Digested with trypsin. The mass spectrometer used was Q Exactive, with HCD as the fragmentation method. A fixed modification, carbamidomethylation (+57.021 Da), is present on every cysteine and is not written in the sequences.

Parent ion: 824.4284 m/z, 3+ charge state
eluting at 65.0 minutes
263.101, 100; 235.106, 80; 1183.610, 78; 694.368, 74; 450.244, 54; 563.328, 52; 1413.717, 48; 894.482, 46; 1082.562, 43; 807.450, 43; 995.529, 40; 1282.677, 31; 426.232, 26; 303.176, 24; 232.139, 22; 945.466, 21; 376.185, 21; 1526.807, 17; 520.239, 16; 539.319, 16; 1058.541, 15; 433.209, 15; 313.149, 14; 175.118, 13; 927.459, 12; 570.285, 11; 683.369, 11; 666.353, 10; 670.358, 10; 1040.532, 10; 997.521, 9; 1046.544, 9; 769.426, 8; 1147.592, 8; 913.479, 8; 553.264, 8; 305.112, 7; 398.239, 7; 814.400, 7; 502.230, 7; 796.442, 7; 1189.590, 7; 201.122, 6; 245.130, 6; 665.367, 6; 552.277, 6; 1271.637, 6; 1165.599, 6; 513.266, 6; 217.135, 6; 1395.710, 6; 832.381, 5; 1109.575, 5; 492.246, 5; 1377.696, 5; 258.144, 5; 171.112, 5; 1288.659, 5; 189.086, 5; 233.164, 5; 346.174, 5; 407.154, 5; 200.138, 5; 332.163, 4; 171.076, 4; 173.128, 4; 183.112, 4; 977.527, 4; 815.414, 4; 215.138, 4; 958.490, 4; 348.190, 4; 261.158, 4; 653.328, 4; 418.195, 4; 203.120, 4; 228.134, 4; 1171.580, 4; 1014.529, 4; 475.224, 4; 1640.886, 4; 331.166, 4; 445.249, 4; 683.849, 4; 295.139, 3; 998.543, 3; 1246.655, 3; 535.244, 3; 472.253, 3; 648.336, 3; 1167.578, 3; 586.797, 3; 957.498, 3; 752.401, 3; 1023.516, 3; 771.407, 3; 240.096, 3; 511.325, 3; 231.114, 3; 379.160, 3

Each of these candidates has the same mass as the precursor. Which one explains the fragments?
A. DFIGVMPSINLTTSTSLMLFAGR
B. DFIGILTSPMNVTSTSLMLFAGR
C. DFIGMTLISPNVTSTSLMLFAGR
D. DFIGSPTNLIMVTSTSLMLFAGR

The peptide is DFIGSPTNLIMVTSTSLMLFAGR (D).

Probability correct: 99%
Ions assigned: 175.118 [y1 +R], 232.139 [y2 +G], 303.176 [y3 +A], 450.244 [y4 +F], 563.328 [y5 +L], 694.368 [y6 +M], 807.450 [y7 +L], 894.482 [y8 +S], 995.529 [y9 +T], 1082.562 [y10 +S], 1183.610 [y11 +T], 1282.677 [y12 +V], 1413.717 [y13 +M], 1526.807 [y14 +I], 263.101 [b2 +DF], 376.185 [b3 +I], 433.209 [b4 +G], 520.239 [b5 +S], 832.381 [b8 +PTN], 945.466 [b9 +L], 1058.541 [b10 +I], 1189.590 [b11 +M], 1288.659 [b12 +V], 977.527 [y9-H2O], 1165.599 [y11-H2O], 1395.710 [y13-H2O], 502.230 [b5-H2O], 927.459 [b9-H2O], 1040.532 [b10-H2O], 1171.580 [b11-H2O], 1271.637 [b12-NH3], 235.106 [a2], 348.190 [a3], 492.246 [a5], 171.076 [internal TS-H2O], 171.112 [internal IG], 173.128 [internal VT-CO], 183.112 [internal VT-H2O], 189.086 [internal TS], 200.138 [internal NL-CO], 201.122 [internal VT], 203.120 [internal MV-CO], 217.135 [internal IM-CO], 228.134 [internal NL], 231.114 [internal MV], 233.164 [internal FI-CO], 245.130 [internal IM], 258.144 [internal IGS], 261.158 [internal FI], 295.139 [internal PTN-H2O], 313.149 [internal PTN], 332.163 [internal MVT], 426.232 [internal PTNL], 445.249 [internal IMVT], 539.319 [internal PTNLI], 670.358 [internal PTNLIM]